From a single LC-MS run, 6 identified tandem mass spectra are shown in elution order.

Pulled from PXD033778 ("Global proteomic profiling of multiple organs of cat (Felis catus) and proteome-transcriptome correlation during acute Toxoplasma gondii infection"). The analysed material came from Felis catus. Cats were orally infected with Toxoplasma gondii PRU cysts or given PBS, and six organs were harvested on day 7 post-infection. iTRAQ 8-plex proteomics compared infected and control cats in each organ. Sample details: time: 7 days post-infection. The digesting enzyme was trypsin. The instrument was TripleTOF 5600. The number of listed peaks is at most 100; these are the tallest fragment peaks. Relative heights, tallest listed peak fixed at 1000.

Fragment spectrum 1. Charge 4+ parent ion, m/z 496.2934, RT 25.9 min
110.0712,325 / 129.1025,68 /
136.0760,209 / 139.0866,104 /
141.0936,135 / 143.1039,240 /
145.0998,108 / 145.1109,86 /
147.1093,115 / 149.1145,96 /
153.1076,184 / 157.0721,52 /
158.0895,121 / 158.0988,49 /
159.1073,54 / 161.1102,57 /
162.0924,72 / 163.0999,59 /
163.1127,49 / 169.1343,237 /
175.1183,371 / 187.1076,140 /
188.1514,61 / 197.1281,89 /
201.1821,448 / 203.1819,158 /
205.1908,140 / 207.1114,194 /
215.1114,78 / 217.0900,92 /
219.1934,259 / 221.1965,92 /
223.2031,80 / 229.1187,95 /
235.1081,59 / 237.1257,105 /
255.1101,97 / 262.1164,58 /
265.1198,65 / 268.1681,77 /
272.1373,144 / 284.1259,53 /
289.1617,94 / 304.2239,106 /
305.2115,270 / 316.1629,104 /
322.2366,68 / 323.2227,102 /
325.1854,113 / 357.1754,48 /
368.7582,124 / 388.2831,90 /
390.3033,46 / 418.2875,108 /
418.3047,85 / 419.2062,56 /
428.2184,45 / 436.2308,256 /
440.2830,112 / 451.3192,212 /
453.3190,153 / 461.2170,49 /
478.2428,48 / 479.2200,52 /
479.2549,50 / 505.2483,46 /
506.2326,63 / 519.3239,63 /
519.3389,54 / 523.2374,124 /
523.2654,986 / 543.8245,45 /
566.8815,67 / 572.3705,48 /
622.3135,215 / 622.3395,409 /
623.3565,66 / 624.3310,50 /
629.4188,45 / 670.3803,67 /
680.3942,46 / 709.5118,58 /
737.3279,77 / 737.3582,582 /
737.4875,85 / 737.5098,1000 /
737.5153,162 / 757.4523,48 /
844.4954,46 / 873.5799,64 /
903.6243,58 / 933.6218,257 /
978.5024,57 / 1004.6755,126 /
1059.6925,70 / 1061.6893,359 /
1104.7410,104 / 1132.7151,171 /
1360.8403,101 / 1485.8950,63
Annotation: 175.1183 y1 | 289.1617 y2 | 436.2308 y3 | 523.2654 y4 | 622.3395 y5 | 737.3582 y6 | 978.5024 y9 | 737.5153 b1 | 933.6218 b3 | 1004.6755 b4 | 1061.6893 b5 | 1132.7151 b6 | 1360.8403 b8 | 158.0895 y1-NH3 | 272.1373 y2-NH3 | 419.2062 y3-NH3 | 505.2483 y4-H2O | 506.2326 y4-NH3 | 709.5118 a1 | 1104.7410 a6 | 268.1681 int PVA | 325.1854 int PVAG | 357.1754 int GALD | 305.2115 whole tag
Top hit: [+304.2054]-K[+304.2054]PVAGALDVSFNR [confident]
PTMs: an iTRAQ 8-plex tag on the N-terminus and an iTRAQ 8-plex tag on K1 | Monoisotopic mass: 1981.1570 Da | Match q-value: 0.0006

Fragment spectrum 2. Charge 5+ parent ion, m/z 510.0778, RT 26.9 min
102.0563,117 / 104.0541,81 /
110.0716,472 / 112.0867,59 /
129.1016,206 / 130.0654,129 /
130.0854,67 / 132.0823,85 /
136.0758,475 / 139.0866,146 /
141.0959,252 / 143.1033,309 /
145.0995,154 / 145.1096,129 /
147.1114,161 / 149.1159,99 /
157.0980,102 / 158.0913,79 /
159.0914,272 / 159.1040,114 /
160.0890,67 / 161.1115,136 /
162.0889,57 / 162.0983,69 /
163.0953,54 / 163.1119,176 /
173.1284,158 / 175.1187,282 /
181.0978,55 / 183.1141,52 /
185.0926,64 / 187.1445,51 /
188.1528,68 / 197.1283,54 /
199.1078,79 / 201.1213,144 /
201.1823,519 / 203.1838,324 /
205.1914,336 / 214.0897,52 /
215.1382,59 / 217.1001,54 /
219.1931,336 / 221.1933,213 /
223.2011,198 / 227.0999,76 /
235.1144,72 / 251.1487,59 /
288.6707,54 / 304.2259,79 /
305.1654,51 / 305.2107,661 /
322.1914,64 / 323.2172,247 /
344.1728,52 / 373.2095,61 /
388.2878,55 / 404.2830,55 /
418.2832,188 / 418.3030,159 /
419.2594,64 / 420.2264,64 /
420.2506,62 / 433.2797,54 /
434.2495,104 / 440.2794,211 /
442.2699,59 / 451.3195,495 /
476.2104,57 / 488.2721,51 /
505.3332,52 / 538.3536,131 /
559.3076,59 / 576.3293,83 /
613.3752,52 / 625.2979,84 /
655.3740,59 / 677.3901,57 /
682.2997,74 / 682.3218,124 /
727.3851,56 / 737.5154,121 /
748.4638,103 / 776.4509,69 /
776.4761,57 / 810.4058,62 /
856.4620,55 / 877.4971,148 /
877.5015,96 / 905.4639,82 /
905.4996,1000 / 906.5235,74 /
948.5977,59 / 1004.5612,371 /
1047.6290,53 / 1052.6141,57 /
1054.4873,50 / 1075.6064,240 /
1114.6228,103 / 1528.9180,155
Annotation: 175.1187 y1 | 322.1914 y2 | 625.2979 y5 | 682.3218 y6 | 1114.6228 y7 | 576.3293 b2 | 288.6707 b2++ | 677.3901 b3 | 776.4509 b4 | 905.4996 b5 | 1004.5612 b6 | 1075.6064 b7 | 158.0913 y1-NH3 | 305.1654 y2-NH3 | 727.3851 y10-H2O++ | 559.3076 b2-NH3 | 748.4638 a4 | 877.5015 a5 | 102.0563 immonium E | 112.0867 immonium R-NH3 | 305.2107 whole tag
Top hit: [+304.2054]-RDTVEVALEDK[+304.2054]GDSTFR [confident]
PTMs: an iTRAQ 8-plex tag on the N-terminus and an iTRAQ 8-plex tag on K11 | Monoisotopic mass: 2545.3598 Da | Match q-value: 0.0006

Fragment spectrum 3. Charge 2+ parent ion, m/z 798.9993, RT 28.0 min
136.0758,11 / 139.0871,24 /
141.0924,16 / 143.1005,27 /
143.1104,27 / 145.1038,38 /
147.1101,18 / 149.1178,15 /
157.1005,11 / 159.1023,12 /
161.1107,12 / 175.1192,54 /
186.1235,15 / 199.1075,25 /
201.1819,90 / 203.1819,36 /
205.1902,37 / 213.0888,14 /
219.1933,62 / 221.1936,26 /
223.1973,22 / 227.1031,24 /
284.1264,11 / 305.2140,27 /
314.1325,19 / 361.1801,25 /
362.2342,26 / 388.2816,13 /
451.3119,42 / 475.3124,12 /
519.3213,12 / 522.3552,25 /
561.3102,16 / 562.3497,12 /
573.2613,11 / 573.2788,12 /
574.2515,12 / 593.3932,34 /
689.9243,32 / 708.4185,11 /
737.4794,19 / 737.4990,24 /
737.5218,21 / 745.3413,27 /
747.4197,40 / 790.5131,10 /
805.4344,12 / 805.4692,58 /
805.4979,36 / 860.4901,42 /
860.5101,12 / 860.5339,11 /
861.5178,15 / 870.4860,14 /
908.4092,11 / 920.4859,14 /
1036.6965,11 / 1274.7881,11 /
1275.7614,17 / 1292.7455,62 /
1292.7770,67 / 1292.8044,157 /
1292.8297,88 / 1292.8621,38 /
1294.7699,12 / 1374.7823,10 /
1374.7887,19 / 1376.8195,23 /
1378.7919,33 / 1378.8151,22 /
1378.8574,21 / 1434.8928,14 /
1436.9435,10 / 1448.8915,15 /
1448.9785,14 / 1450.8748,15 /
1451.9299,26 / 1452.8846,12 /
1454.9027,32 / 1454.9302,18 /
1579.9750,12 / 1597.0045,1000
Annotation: 175.1192 y1 | 561.3102 y4 | 747.4197 y6 | 860.4901 y7 | 737.5218 b1 | 1036.6965 b4 | 1292.7770 b6-NH3 | 1597.0045 parent | 305.2140 whole tag
Top hit: [+304.2054]-K[+304.2054]ISVSWLR [fairly confident]
PTMs: an iTRAQ 8-plex tag on the N-terminus and an iTRAQ 8-plex tag on K1 | Monoisotopic mass: 1595.9973 Da | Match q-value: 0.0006

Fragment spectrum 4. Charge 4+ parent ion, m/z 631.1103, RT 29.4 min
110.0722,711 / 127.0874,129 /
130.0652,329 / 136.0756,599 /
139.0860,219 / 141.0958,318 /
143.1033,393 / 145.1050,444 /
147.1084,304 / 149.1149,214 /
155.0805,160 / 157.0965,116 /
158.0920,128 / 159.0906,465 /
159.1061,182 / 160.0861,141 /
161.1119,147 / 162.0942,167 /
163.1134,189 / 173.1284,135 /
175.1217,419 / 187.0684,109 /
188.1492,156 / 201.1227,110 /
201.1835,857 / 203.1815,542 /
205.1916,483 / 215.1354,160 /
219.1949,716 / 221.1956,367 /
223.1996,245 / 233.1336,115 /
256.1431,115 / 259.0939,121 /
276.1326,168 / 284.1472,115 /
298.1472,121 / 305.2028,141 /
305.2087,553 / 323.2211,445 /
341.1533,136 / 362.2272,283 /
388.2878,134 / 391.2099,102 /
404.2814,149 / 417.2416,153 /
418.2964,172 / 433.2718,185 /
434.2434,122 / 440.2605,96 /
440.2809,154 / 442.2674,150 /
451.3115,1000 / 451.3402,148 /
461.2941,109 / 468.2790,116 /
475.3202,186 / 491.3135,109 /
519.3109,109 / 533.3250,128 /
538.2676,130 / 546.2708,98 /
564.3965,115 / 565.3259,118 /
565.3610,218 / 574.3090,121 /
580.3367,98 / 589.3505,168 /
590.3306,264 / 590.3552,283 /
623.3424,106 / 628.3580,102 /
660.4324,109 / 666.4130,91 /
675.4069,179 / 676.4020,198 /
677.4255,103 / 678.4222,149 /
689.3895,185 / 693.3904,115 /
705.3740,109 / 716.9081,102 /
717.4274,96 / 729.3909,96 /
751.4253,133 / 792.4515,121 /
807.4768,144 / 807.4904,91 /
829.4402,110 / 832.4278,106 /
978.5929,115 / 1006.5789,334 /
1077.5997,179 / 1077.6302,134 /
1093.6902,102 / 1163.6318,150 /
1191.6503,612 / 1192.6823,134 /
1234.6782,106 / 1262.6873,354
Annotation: 451.3115 y1 | 565.3610 y2 | 807.4768 b4 | 1006.5789 b6 | 1077.5997 b7 | 1191.6503 b8 | 1262.6873 b9 | 716.9081 b11++ | 675.4069 y3-H2O | 676.4020 y3-NH3 | 565.3259 y7-NH3++ | 623.3424 b9-NH3++ | 159.0906 immonium W
Top hit: [+304.2054]-RQFAAQANAIGPWIQNK[+304.2054] [fairly confident]; [+304.2054]-QRFAAQANAIGPWIQNK[+304.2054] [doubtful]
The order of two neighbouring residues is in doubt.
PTMs: an iTRAQ 8-plex tag on the N-terminus and an iTRAQ 8-plex tag on K17 | Monoisotopic mass: 2520.4175 Da | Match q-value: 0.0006

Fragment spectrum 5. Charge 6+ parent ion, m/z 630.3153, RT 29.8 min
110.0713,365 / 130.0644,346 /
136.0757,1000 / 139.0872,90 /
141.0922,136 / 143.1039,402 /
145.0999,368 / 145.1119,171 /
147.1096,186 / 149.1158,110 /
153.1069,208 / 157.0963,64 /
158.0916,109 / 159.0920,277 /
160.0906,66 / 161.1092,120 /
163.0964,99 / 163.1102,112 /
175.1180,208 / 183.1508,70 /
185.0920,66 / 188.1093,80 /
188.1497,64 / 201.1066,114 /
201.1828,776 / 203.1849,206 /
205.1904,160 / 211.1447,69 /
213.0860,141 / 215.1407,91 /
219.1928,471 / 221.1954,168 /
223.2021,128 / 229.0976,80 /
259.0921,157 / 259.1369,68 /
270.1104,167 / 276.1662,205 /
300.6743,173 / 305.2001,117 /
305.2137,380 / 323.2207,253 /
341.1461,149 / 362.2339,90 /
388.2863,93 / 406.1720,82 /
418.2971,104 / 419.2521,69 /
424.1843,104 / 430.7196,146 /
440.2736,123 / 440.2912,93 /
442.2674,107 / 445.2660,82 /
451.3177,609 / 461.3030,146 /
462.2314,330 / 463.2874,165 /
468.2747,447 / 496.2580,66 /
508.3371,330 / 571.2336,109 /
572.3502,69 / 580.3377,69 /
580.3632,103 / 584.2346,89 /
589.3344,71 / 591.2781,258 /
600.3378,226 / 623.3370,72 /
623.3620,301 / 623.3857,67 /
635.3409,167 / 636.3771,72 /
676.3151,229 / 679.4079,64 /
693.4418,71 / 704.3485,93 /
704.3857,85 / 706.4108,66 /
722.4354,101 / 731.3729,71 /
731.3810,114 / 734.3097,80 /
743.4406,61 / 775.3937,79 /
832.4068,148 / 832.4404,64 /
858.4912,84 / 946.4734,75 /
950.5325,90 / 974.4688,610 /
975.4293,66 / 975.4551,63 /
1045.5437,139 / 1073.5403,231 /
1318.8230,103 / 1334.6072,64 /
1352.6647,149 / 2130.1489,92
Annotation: 451.3177 y1 | 508.3371 y2 | 623.3620 y3 | 722.4354 y4 | 950.5325 y6 | 1352.6647 y18++ | 362.2339 b1 | 463.2874 b2 | 600.3378 b3 | 300.6743 b3++ | 731.3810 b4 | 430.7196 b5++ | 974.4688 b6 | 1073.5403 b7 | 676.3151 b9++ | 975.4551 b20+++ | 445.2660 b2-H2O | 1334.6072 b9-NH3 | 572.3502 a3 | 946.4734 a6 | 1045.5437 a7 | 270.1104 int PDG | 341.1461 int PDGA | 571.2336 int PDGATE | 743.4406 int FYK[+304.2054] | 110.0713 immonium H | 136.0757 immonium Y | 305.2137 whole tag
Top hit: [+304.2054]-GTHMENVYDFYK[+304.2054]PDGATEYPMVDGK[+304.2054] [confident]
PTMs: an iTRAQ 8-plex tag on the N-terminus, an iTRAQ 8-plex tag on K12 and an iTRAQ 8-plex tag on K25 | Monoisotopic mass: 3775.8630 Da | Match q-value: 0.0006

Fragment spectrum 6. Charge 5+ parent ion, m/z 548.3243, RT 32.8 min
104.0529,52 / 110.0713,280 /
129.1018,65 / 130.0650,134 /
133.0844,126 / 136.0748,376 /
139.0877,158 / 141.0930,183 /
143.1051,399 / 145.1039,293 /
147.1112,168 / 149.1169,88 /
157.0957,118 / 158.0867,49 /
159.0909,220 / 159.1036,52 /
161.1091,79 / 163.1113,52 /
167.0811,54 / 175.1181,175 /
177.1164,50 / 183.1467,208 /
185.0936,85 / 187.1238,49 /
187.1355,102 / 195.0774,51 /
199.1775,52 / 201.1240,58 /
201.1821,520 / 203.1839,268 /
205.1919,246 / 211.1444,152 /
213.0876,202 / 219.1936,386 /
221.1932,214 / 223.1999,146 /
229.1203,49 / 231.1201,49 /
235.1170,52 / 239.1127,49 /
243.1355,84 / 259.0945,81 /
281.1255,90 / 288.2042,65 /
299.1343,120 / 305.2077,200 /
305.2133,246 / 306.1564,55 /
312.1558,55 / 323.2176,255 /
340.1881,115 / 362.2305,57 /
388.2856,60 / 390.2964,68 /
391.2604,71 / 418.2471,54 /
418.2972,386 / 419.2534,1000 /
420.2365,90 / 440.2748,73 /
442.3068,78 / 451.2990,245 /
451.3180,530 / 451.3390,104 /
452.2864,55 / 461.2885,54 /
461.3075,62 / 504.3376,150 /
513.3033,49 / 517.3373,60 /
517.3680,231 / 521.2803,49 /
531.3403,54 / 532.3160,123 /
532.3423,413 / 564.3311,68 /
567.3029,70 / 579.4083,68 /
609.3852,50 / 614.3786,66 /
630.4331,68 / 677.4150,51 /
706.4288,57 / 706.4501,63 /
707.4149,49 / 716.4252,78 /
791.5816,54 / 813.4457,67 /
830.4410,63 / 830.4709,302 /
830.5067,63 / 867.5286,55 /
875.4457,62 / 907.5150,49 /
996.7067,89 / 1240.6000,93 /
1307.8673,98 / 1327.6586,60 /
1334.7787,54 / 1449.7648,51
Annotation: 451.3180 y1 | 442.3068 y2++ | 996.7067 y3 | 1307.8673 y6 | 419.2534 b1 | 532.3423 b2 | 716.4252 b4 | 830.4709 b5 | 813.4457 b5-NH3 | 391.2604 a1 | 504.3376 a2 | 281.1255 int PSN-H2O | 299.1343 int PSN | 312.1558 int PDV | 340.1881 int PLE | 305.2133 whole tag
Top hit: [+304.2054]-NLPSNPLEFNPDVLK[+304.2054]K[+304.2054] [confident]
PTMs: an iTRAQ 8-plex tag on the N-terminus, an iTRAQ 8-plex tag on K15 and an iTRAQ 8-plex tag on K16 | Monoisotopic mass: 2736.5942 Da | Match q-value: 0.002